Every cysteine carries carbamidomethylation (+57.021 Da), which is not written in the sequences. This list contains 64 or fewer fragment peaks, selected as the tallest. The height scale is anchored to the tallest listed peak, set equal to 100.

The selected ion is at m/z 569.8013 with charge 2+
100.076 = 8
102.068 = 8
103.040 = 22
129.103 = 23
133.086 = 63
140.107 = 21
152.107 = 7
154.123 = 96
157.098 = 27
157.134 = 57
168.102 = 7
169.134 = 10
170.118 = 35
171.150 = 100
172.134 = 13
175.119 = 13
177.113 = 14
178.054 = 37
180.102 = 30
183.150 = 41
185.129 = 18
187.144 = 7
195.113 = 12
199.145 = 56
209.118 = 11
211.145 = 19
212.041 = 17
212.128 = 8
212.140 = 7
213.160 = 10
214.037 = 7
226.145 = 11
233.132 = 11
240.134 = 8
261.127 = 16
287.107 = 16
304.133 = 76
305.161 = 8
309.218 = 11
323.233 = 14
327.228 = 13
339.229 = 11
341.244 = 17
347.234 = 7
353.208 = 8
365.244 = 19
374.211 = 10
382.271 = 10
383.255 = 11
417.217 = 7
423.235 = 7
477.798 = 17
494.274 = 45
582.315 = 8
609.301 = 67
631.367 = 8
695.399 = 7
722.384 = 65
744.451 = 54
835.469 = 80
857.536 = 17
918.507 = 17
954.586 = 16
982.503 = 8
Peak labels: y1 175.12, y3 423.24, y4 494.27, y5 609.30, y6 722.38, y7 835.47, y8 982.50, b1 157.10, b2 304.13, b3 417.22, y2-NH3 305.16, y8-CH4SO 918.51, b2-CH4SO 240.13, a1 129.10, int(M[+15.9949]LL) 374.21
Peptide matches:
1) [+43.0058]-LM[+15.9949]LLDATFR [very likely]
PTMs: carbamylation on the N-terminus and oxidation on M2
Chemical formula: C50H83N13O15S
Calculated monoisotopic mass: 1137.5852 Da
Explained intensity: 31%
Cleavages seen: 7 of 8
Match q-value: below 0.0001

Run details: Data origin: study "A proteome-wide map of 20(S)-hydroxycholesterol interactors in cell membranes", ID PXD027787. Sample organism: Mus musculus. Peptides were generated by digestion with trypsin. Peptide fragmentation: HCD.